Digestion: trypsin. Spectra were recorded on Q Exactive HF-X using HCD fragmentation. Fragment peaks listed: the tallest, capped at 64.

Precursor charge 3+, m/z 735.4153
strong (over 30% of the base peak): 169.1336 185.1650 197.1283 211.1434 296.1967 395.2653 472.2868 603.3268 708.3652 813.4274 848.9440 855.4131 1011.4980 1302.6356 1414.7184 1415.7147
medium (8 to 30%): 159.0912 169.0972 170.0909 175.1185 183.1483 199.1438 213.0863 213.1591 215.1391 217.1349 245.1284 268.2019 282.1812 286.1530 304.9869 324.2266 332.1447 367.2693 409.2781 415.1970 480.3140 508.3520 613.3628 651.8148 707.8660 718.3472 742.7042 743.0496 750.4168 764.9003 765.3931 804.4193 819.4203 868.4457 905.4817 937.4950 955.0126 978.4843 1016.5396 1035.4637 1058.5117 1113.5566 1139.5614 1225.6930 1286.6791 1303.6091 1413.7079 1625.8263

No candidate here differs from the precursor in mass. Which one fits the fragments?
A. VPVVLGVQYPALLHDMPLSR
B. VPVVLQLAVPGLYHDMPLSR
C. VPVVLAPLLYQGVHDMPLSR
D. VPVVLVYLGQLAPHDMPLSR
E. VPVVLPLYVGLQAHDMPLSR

C fits best. The counts of b and y ions that match are 12 for A, 12 for B, 20 for C, 12 for D and 12 for E.

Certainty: secure, 99%
Peak assignments: int AP at 169.0972; a2 at 169.1336; y1 at 175.1185; int PL-CO at 183.1483; int VL-CO at 185.1650; b2 at 197.1283; int VV at 199.1438; int PL at 211.1434; int VL at 213.1591; a3 at 268.2019; int LAP at 282.1812; b3 at 296.1967; int PLL at 324.2266; a4 at 367.2693; b4 at 395.2653; int PVVL at 409.2781; y4 at 472.2868; int PVVLA at 480.3140; b5 at 508.3520; y5 at 603.3268; y11^2 at 651.8148; y12^2 at 708.3652; y6 at 718.3472; y13^2 at 764.9003; y14-H2O^2 at 804.4193; y14^2 at 813.4274; y15^2 at 848.9440; y7 at 855.4131; y16^2 at 905.4817; y17^2 at 955.0126; y9 at 1011.4980; y10 at 1139.5614; y11 at 1302.6356; y12 at 1415.7147